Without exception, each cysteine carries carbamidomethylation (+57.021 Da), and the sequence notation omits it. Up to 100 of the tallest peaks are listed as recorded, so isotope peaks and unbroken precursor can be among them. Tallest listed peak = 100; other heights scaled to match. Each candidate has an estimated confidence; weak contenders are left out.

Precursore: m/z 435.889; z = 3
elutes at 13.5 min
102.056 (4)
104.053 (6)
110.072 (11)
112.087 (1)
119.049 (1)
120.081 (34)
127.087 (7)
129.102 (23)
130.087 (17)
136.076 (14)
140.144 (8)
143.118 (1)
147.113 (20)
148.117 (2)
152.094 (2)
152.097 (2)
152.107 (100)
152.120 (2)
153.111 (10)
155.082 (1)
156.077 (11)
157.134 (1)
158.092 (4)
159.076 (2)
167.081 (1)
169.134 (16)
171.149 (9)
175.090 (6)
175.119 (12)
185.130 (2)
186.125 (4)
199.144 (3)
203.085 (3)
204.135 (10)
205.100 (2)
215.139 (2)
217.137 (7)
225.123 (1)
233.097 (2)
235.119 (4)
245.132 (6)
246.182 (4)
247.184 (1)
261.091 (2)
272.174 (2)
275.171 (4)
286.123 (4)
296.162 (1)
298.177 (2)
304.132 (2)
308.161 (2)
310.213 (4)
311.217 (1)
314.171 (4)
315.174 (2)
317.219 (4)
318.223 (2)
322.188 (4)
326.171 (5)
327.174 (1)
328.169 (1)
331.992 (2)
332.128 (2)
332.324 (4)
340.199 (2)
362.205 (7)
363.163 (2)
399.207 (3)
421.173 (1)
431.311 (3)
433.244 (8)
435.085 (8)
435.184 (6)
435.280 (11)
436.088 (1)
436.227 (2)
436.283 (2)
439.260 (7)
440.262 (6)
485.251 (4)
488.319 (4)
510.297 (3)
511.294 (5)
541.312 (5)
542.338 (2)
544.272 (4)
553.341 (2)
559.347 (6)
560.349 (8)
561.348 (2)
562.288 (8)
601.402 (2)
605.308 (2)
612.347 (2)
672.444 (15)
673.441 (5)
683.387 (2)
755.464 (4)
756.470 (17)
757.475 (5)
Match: LMATMK[Crotonyl]EASAGK
Match probability: 99%
Modifications: crotonylation on K6
Monoisotopic mass: 1304.6468 Da
Matched intensity: 22%
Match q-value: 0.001
Source protein: Large ribosomal subunit protein uL10 (rplJ, P0A7J5)
Residues: 139-150
Stretches of unproven order: L1-M2, A3-K6
Peak labels:
129.102: y1-18
147.113: y1
130.087: y1-17
204.135: y2
562.288: y6
433.244: y5
217.137: a2
362.205: y4
245.132: b2
104.053: imm(M)
275.171: y3
544.272: y6-18
102.056: imm(E)
186.125: y2-18
399.207: b4-18
148.117: y1 iso1

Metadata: The sample is from Escherichia coli. Conditions of this sample: material: whole-cell protein; genotype: wild type; extract: crotonyl-lysine peptide enrichment. For digestion, trypsin was used. The instrument in this experiment was Q Exactive; ions were fragmented by HCD.